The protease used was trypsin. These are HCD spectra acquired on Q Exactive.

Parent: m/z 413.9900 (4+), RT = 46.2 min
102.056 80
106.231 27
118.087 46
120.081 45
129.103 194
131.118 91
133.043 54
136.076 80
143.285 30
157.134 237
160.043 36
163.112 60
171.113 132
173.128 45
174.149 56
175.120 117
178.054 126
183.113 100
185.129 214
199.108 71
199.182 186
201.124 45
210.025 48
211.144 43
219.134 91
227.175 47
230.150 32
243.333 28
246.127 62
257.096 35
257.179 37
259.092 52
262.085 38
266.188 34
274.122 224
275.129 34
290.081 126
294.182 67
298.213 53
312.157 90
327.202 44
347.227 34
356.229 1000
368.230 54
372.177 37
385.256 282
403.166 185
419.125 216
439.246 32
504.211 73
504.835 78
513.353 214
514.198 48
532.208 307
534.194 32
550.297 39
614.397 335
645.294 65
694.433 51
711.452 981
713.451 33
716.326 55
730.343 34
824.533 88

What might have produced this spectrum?
IC(cam)EEIAIIPTKPLR
Estimated confidence: almost certain

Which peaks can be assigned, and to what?
356.229 [y6^2+]; 711.452 [y6]; 614.397 [y5]; 532.208 [b4]; 385.256 [y3]; 157.134 [internal IA-CO]; 274.122 [b2]; 419.125 [internal C(cam)EE]; 185.129 [internal IA]; 513.353 [y4]; 199.182 [internal II-CO]; 403.166 [b3]; 171.113 [internal PT-CO]; 290.081 [internal C(cam)E]; 175.120 [y1]; 824.533 [y7]; 102.056 [immonium E]; 504.835 [y9^2+]; 504.211 [a4]; 199.108 [internal PT]; 645.294 [b5]; 246.127 [a2]; 716.326 [b6]; 368.230 [y3-NH3]; 133.043 [immonium C(cam)]; 298.213 [internal IAI]; 259.092 [internal EE]; 694.433 [y6-NH3]; 514.198 [b4-H2O]; 227.175 [internal II]; 327.202 [internal PTK]; 211.144 [internal IP]; 262.085 [internal C(cam)E-CO]; 372.177 [internal EEI]; 257.179 [y4^2+]; 347.227 [y6-H2O^2+]; 230.150 [internal TK]

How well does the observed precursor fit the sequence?
The calculated m/z comes out at 413.9906, for an error of -1.3 ppm.

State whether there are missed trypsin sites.
Missed sites: 0.